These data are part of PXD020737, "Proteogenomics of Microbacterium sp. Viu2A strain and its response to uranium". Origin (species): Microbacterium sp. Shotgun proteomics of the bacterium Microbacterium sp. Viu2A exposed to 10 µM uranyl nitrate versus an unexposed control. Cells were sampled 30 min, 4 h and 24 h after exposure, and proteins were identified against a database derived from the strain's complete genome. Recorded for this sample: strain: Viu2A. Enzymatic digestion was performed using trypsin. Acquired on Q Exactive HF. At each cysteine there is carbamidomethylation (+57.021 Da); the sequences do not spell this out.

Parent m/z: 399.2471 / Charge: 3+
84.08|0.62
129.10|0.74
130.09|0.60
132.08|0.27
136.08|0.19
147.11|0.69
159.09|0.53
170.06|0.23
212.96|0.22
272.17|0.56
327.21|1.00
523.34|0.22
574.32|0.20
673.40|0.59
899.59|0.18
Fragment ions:
  84.08 immonium K-NH3
  129.10 y(1)-H2O
  130.09 y(1)-NH3
  147.11 y(1)
  327.21 b(3)
  523.34 b(5)
  574.32 y(5)
  673.40 y(6)
Top hit: RVAPVVDRGVK
Est. probability: 90%
Chemical formula: C52H94N18O14
Monoisotopic mass: 1194.7197 Da
Share of listed intensity explained: 68%
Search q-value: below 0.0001
Residues the ladder does not order: R1-A3, P4-V5, D7-V10